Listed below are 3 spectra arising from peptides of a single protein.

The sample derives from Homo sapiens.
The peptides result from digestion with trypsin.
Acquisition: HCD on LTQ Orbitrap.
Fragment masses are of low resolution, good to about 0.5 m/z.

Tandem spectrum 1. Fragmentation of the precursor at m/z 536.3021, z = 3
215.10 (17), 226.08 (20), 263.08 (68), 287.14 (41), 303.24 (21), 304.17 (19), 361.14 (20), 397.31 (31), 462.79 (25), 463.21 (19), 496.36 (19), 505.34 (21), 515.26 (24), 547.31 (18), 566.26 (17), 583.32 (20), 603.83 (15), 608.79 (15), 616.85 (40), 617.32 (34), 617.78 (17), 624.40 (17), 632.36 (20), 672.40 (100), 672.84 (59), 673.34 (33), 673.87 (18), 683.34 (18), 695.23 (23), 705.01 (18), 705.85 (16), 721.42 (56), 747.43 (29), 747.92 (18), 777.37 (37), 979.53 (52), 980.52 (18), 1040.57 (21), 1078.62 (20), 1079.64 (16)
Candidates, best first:
1. ITEGKVSGNPQVHIK, almost certain, 99%
Fragment matches: b2 215.10; y6^2+ 361.14; y3 397.31; y4 496.36; b11-18^2+ 547.31; y11^2+ 603.83; y5 624.40; y12^2+ 632.36; y6 721.42; y14^2+ 747.43; y9 979.53; y9 13C 980.52; y10 1078.62; y10 13C 1079.64

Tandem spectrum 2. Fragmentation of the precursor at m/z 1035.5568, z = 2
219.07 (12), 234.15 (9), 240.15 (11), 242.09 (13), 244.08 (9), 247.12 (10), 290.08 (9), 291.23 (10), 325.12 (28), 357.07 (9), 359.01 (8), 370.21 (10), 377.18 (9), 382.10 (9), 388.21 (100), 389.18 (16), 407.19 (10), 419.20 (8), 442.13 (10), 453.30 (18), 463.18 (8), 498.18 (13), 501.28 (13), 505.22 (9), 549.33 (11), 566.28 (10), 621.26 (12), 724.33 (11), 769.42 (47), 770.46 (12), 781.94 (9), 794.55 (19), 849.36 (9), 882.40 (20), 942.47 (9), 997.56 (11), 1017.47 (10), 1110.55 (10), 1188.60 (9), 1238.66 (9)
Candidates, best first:
1. AFMGTPVQKLDLPGNLPGSK, almost certain, 99%
Fragment matches: b2 219.07; y2 234.15; y3 291.23; y4-18 370.21; y4 388.21; b4 407.19; y5 501.28; y8 769.42; y8 13C 770.46; y15^2+ 781.94; y9 882.40; b9-18 942.47; y10 997.56; y11 1110.55; b11 1188.60; y12 1238.66

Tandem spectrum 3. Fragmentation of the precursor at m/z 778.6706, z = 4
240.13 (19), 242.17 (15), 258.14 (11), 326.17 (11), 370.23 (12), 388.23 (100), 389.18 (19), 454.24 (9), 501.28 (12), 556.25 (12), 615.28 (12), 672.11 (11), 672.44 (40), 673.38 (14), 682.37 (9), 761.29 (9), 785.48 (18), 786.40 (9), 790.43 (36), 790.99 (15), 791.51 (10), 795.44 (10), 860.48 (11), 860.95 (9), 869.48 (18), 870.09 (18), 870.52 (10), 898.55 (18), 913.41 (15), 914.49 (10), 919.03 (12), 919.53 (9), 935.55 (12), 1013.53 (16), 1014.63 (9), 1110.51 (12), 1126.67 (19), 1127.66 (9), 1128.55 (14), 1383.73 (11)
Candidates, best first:
1. AAVGEEKDINTFVGTPVEKLDLLGNLPGSK, almost certain, 99%
Fragment matches: b3 242.17; y4-18 370.23; y4 388.23; y4 13C 389.18; y5 501.28; y6 615.28; y7 672.44; y7 13C 673.38; y8 785.48; y8 13C 786.40; y15^2+ 790.43; y17-18^2+ 860.48; y17^2+ 869.48; y9 898.55; b9 913.41; b9 13C 914.49; y18^2+ 919.03; y10 1013.53; y10 13C 1014.63; b11-18 1110.51; y11 1126.67; y11 13C 1127.66; b11 1128.55; y13 1383.73

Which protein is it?
Proliferation marker protein Ki-67 (MKI67, P46013).